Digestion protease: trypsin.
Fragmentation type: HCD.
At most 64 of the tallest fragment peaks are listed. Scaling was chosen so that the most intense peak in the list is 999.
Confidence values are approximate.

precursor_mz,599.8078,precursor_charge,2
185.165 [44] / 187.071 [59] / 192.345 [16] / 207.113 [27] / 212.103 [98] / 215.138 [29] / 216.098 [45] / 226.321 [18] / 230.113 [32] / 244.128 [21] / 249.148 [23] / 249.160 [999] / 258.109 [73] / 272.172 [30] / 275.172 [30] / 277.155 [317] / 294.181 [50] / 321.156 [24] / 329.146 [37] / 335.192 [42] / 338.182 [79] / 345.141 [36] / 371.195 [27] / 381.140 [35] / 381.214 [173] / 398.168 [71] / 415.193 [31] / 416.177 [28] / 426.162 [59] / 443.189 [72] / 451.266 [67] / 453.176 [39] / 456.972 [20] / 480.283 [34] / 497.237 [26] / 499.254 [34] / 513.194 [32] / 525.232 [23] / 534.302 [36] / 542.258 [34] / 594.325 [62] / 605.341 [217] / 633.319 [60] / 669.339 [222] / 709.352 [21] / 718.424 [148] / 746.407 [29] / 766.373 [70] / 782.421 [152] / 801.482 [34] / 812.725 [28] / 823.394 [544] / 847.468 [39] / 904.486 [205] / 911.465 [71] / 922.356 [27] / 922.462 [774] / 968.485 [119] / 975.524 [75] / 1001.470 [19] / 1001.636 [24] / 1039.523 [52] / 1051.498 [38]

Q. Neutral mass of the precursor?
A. 1197.601 Da; that is (m/z − 1.00728) times 2.

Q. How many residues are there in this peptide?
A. 11 amino acid residues.

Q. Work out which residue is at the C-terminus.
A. K, lysine.

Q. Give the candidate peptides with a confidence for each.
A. YIVGGDNVSFK
Chance of being right: 99%

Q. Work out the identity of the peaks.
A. 294.181 y_2; 381.214 y_3; 480.283 y_4; 594.325 y_5; 709.352 y_6; 766.373 y_7; 823.394 y_8; 922.462 y_9; 277.155 b_2; 249.160 a_2; 329.146 internal DNV
Probable co-eluting peptide: ASAGEIAM(ox)LYR (2+, m/z 599.30): 230.113 b_3; 338.182 y_2; 416.177 b_5; 451.266 y_3; 669.339 y_5; 782.421 y_6; 911.465 y_7; 968.485 y_8; 1039.523 y_9